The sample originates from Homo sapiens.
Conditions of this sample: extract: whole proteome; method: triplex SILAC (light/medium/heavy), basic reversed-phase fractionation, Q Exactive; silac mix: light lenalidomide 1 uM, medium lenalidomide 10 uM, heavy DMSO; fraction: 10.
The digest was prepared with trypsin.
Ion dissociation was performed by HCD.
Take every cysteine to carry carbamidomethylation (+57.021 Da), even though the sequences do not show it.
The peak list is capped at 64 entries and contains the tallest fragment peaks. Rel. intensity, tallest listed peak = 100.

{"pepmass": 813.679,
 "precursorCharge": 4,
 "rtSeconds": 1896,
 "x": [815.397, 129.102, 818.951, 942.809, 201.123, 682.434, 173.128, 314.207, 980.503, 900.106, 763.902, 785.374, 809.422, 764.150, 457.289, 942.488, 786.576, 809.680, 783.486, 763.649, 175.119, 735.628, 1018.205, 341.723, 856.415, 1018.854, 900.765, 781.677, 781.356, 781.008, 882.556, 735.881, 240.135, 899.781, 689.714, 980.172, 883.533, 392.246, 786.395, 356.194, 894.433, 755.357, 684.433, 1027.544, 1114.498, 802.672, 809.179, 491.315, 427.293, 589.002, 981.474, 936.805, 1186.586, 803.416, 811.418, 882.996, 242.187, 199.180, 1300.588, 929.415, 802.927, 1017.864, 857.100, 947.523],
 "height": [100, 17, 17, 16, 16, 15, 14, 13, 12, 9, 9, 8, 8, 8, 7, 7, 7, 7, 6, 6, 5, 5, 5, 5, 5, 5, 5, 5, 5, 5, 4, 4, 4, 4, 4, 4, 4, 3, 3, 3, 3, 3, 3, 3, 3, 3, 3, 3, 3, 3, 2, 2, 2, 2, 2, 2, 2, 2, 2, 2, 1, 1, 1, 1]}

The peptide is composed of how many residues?
The peptide has 29 residues.

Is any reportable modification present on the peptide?
No.

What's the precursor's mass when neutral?
Evaluating 4 × (m/z − 1.00728) gives 3250.687 Da.

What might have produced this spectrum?
TVIIKEEEEDTAEKPGKEEDVVTPKPGKR (very strong, 99%)

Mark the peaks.
m/z 173.128: a2
m/z 175.119: y1
m/z 201.123: b2
m/z 314.207: b3
m/z 341.723: y6^2
m/z 392.246: y7^2
m/z 427.293: b4
m/z 457.289: y4
m/z 491.315: y9^2
m/z 589.002: y16^3
m/z 682.434: y6
m/z 684.433: b6
m/z 763.649: y27^4
m/z 763.902: y27^4 iso1
m/z 764.150: y27^4 iso2
m/z 783.486: y7
m/z 809.179: precursor-H2O^4
m/z 809.422: precursor-NH3^4
m/z 818.951: y15^2
m/z 882.556: y8
m/z 882.996: y16^2
m/z 899.781: y24^3
m/z 942.488: y25^3
m/z 947.523: y17^2
m/z 980.172: y26^3
m/z 980.503: y26^3 iso1
m/z 1017.864: y27^3
m/z 1018.205: y27^3 iso1
m/z 1186.586: b10